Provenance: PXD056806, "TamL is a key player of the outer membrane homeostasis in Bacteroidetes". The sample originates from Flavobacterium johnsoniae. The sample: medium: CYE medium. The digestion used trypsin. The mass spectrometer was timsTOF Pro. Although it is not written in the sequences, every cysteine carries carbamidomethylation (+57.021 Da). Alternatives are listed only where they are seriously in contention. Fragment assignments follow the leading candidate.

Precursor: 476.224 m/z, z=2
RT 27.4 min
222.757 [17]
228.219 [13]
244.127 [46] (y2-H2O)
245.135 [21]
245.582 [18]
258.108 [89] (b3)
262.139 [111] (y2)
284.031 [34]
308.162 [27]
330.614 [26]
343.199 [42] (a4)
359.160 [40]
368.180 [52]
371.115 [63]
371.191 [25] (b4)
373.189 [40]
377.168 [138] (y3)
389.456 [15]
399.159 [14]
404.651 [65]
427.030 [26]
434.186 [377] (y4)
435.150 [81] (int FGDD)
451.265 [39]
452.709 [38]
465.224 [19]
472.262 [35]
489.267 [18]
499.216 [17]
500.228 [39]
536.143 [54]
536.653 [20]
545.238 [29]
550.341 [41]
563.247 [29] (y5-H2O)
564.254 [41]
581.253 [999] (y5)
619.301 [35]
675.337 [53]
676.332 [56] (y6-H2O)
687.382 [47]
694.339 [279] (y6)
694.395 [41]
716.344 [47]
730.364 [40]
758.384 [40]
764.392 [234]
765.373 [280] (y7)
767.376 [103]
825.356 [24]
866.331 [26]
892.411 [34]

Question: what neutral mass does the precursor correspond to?
M = (m/z − 1.00728) × 2 = 950.433 Da.

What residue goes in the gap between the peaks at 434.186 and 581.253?
The residue mass of phenylalanine (F) is 147.068, which matches the gap of 147.067.

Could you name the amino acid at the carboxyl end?
Residue: lysine (K).

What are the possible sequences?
{"GEAIFGDDK": "99%"}

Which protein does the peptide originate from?
Small ribosomal subunit protein uS4 (rpsD, A5FN16), residues 16 to 24.

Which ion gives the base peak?
m/z 581.253 is assigned as y5, that is, the last 5 residues (FGDDK), charge 1+.